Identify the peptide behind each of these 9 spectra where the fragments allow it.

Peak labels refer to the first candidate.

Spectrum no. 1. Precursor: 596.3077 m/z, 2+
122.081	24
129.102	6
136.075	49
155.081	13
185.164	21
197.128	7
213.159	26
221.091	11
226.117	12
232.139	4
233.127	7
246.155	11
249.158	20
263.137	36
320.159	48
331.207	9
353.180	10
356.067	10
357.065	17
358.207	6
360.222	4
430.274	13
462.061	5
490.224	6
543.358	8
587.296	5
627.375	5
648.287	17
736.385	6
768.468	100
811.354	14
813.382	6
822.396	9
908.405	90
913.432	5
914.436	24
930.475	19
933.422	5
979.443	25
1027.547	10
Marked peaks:
y2 +AR	246.155
y4 +ED	490.224
y6 +SA	648.287
y7 +Y	811.354
y8 +P	908.405
y9 +A	979.443
b2 +VL	213.159
a2	185.164
p-H2O++	587.296
immonium Y	136.075
Candidate peptides:
* VLAPYSAEDAR | good, 90%
Backbone bonds with an ion: 6 of 10
Stretches of unproven order: V1-L2, S6-A7, E8-D9, A10-R11

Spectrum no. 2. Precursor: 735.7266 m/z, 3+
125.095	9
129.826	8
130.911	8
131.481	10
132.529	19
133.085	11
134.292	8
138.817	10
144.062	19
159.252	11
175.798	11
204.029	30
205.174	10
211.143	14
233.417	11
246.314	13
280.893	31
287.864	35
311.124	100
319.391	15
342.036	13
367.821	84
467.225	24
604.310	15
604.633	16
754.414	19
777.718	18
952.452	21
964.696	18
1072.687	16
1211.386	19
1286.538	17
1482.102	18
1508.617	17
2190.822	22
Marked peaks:
y9	952.452
b2 +IP	211.143
Candidate peptides:
* IPLLDPFAIATTTEQSSSSVK | tentative, 60%
* something unlisted | tentative, 40%

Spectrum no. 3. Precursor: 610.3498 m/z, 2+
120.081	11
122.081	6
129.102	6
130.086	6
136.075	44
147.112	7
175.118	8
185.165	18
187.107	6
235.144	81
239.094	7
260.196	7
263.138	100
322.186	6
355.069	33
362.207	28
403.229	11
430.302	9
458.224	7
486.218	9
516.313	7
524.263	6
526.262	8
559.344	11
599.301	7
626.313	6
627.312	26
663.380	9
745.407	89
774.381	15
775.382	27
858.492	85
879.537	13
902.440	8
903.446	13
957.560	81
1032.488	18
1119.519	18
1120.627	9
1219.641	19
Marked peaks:
y1 +K	147.112
y2 +L	260.196
y4 +GI	430.302
y5 +E	559.344
y7 +GE	745.407
y8 +I	858.492
y9 +V	957.560
y10 +Y	1120.627
b2 +VY	263.138
b3 +V	362.207
y1-H2O	129.102
y1-NH3	130.086
a2	235.144
immonium Y	136.075
Candidate peptides:
* VYVIGEEGILK | firm, 99%
Backbone bonds with an ion: 8 of 10
Stretches of unproven order: G5-E6, G8-I9

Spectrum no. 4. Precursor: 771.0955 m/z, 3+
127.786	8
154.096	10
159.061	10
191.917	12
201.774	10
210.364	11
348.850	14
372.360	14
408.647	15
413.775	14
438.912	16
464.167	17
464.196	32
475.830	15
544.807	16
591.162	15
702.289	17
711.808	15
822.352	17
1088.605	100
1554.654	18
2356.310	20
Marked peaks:
y9	1088.605
y9++	544.807
Candidate peptides:
* MAPPLVTLLSAEPEIQYVALR | tentative, 60%
* something unlisted | tentative, 40%

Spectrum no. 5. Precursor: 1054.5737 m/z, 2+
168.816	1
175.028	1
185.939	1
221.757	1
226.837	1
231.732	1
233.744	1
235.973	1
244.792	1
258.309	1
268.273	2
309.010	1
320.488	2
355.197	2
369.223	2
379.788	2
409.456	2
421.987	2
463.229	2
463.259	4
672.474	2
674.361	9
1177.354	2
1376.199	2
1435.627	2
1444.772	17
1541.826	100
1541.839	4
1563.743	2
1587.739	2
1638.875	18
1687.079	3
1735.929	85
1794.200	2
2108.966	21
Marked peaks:
y3 +PPR	369.223
y13++	674.361
y14 +P	1444.772
y15 +P	1541.826
y16 +P	1638.875
y17 +P	1735.929
b4-H2O	355.197
Candidate peptides:
* LASTPPPPPPTSVAPSLEPPR | good, 90%
Backbone bonds with an ion: 6 of 20
Stretches of unproven order: L1-T4, P9-E18, P19-R21

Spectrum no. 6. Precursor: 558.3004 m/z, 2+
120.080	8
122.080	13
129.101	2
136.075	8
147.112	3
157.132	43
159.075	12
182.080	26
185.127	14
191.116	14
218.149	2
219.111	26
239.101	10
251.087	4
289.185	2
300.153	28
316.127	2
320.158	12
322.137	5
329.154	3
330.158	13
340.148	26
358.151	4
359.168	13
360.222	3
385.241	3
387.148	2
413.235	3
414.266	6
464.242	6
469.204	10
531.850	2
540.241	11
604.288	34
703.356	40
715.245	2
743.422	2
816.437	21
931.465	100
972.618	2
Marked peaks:
y1 +K	147.112
y2 +A	218.149
y3 +A	289.185
y4 +A	360.222
y6 +DE	604.288
y7 +V	703.356
y8 +L	816.437
y9 +D	931.465
b2 +AI	185.127
b3 +D	300.153
b4 +L	413.235
y1-H2O	129.101
a2	157.132
a4	385.241
int DEAA	387.148
Candidate peptides:
* AIDLVDEAAAK | firm, 99%
Backbone bonds with an ion: 8 of 10
Stretches of unproven order: A1-I2, D6-E7

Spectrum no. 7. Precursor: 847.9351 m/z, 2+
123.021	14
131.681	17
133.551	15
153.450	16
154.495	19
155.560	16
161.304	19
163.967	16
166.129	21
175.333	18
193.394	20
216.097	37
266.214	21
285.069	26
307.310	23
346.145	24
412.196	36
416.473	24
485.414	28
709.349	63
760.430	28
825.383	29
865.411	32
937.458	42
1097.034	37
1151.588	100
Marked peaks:
y7	709.349
y9 +ID	937.458
y11 +TI	1151.588
b2 +TN	216.097
Candidate peptides:
* TNNTLTIIDSGIGM[+15.9949]TK | good, 90%
Backbone bonds with an ion: 4 of 15
Stretches of unproven order: T1-N2, N3-L5, T6-I7, I8-D9, S10-K16

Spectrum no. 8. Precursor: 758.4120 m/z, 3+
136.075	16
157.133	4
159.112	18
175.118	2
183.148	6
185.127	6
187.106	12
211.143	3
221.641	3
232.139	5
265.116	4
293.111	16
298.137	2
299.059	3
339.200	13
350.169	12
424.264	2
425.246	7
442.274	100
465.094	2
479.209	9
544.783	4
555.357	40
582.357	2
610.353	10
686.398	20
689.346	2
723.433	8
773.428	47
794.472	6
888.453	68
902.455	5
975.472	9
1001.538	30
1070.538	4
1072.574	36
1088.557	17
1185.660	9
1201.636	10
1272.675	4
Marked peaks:
y1 +R	175.118
y2 +G	232.139
y4 +PI	442.274
y4++	221.641
y5 +I	555.357
y6 +M	686.398
y7 +S	773.428
y8 +D	888.453
y9 +I	1001.538
y10 +A	1072.574
y11 +I	1185.660
b2 +SV	187.106
b3 +Y	350.169
b4 +E	479.209
b6 +PL	689.346
b9 +QTG	975.472
b10 +L	1088.557
b11 +I	1201.636
b12 +A	1272.675
y4-H2O	424.264
y4-NH3	425.246
b10-H2O	1070.538
a2	159.112
int IA-CO	157.133
int PL-CO	183.148
int IA	185.127
int PL	211.143
int YE-CO	265.116
int YE	293.111
int PLQ	339.200
int PLQTGL	610.353
immonium Y	136.075
Candidate peptides:
* SVYEPLQTGLIAIDSMIPIGR | firm, 99%
Backbone bonds with an ion: 15 of 20
Stretches of unproven order: S1-V2, P5-L6, Q7-G9, P18-I19

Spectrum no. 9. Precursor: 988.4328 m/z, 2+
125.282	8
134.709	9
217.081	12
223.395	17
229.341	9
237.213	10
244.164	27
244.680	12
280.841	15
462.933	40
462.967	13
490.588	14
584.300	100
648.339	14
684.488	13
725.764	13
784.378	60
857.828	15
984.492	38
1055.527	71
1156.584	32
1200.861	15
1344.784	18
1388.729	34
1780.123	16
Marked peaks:
y2 +PK	244.164
y5 +PNE	584.300
y7 +AE	784.378
y9 +SL	984.492
y10 +A	1055.527
y11 +T	1156.584
b2 +SE	217.081
Candidate peptides:
* SESEEEETASLAEPNEPK | good, 90%
Backbone bonds with an ion: 7 of 17
Stretches of unproven order: S1-E2, S3-E7, S10-L11, A12-E13, P14-E16, P17-K18

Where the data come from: Derived from Arabidopsis thaliana. Digestion enzyme: trypsin. Tandem mass spectra were obtained on Q Exactive. Fragment m/z values are singly charged equivalents where a charge could be assigned, and as recorded otherwise.